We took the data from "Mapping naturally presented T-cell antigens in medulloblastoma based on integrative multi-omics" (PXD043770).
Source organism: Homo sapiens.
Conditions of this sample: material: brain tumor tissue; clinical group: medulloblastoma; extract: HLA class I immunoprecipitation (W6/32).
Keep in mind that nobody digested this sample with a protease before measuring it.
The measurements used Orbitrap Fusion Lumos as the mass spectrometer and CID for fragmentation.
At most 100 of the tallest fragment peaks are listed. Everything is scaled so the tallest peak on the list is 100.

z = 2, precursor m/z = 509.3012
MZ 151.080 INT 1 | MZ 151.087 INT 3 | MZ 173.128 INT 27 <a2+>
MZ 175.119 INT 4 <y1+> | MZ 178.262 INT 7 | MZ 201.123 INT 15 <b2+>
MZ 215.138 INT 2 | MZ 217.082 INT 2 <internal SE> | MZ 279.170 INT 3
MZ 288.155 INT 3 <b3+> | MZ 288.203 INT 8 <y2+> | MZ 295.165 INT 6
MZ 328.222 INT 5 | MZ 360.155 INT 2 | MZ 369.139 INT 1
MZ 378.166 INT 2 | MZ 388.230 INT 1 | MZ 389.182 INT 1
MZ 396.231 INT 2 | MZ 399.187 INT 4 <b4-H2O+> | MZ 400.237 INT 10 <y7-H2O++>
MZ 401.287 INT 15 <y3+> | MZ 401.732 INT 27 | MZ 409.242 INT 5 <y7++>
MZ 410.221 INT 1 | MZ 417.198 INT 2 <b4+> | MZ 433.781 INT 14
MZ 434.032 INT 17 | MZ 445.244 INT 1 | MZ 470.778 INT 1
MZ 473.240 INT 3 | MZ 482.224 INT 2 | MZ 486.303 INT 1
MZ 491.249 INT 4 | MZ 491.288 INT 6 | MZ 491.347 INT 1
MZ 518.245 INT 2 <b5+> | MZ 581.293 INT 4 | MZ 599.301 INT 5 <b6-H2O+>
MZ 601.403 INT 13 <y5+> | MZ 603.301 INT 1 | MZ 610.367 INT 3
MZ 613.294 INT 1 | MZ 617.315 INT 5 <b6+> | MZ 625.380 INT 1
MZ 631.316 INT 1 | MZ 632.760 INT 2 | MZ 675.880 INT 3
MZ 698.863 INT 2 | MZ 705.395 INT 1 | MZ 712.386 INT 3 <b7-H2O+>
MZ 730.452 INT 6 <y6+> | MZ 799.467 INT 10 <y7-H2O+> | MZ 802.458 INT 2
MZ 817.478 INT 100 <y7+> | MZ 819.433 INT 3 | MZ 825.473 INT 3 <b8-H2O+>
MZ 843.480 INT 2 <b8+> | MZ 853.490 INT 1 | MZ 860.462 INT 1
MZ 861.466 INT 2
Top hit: SISETVILR (99%)
Calculated mass: 1016.5866 Da
Precursor mass error: +1.2 ppm
Bonds covered: 7 of 8
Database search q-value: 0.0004
From protein: Vigilin (HDLBP, Q00341)
Neutral mass: 1016.588 Da
Order not fixed by the main ion series: S1-I2